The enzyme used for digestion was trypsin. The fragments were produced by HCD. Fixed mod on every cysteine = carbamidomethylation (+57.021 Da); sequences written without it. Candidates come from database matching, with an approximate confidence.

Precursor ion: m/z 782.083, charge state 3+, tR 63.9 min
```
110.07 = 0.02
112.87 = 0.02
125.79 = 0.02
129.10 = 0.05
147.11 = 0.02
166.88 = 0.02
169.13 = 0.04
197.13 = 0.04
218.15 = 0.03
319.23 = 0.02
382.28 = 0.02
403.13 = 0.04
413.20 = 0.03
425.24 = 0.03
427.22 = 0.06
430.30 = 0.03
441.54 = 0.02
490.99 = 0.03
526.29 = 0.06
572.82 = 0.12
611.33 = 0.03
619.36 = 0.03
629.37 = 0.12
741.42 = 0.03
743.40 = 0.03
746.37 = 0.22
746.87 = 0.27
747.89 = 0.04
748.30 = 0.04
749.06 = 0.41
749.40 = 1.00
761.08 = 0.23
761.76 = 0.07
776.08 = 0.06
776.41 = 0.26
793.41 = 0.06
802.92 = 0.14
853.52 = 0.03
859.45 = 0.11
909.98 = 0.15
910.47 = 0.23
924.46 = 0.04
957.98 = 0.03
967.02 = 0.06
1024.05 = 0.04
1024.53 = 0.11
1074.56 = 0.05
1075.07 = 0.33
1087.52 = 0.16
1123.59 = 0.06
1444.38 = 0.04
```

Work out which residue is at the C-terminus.
Lysine, symbol K.

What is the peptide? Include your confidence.
VPTDLTLLPGHLYMM(+15.99)SEVLAK
Match confidence: 95%

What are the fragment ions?
147.11 [y1]; 218.15 [y2]; 430.30 [y4]; 793.41 [y7]; 924.46 [y8]; 1087.52 [y9]; 746.37 [y13^2+]; 802.92 [y14^2+]; 859.45 [y15^2+]; 909.98 [y16^2+]; 1074.56 [y19^2+]; 749.06 [y20^3+]; 197.13 [b2]; 413.20 [b4]; 526.29 [b5]; 853.52 [b8]; 572.82 [b11^2+]; 629.37 [b12^2+]; 776.41 [b14^2+]; 957.98 [b17^2+]; 129.10 [y1-H2O]; 169.13 [a2]; 776.08 [precursor-H2O^3+]; 427.22 [int PTDL]; 110.07 [Imm-H]; 746.87 [y13^2+ 13C]; 749.40 [y20^3+ 13C]